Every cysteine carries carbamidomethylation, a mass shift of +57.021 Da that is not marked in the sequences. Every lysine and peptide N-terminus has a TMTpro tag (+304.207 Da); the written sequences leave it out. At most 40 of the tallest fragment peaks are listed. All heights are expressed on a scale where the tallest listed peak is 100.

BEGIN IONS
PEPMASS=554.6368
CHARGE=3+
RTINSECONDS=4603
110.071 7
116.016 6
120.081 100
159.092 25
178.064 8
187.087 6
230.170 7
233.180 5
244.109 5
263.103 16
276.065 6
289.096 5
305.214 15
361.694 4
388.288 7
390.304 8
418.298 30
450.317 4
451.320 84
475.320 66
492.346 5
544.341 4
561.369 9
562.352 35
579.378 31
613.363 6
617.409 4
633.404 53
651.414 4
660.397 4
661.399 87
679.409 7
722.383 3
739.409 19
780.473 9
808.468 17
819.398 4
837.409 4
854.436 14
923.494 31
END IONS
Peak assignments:
451.320,y1+ +K
579.378,y2+ +Q
739.409,y3+ +C
854.436,y4+ +D
418.298,b1+ +L
475.320,b2+ +G
661.399,b3+ +W
808.468,b4+ +F
923.494,b5+ +D
561.369,y2-H2O+
562.352,y2-NH3+
722.383,y3-NH3+
361.694,y3-NH3++
837.409,y4-NH3+
390.304,a1+
633.404,a3+
780.473,a4+
244.109,internal GW
263.103,internal FD
276.065,internal DC
289.096,internal CQ
120.081,imm F
159.092,imm W
305.214,intact tag
Putative IDs:
#1 LGWFDCQK - very high
Modified residues: only the fixed ones; Calculated monoisotopic mass: 1660.8892 Da; Precursor error: -0.4 ppm; Matched intensity: 89%; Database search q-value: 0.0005; From protein: Exportin 7 (Xpo7, F1LQM9); Protein positions: 119-126; Measured neutral mass: 1660.889 Da; Order not shown by the fragments: none

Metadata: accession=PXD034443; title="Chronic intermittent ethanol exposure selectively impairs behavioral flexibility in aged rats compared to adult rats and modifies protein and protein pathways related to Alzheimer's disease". The sample under study is from Rattus norvegicus. Conditions of this sample: material: hippocampus; time: aged (70 weeks old at start); tmt mix: ethanol gavage and water gavage rats; fraction: 5. The proteins were cleaved with trypsin. Instrument: Q Exactive HF.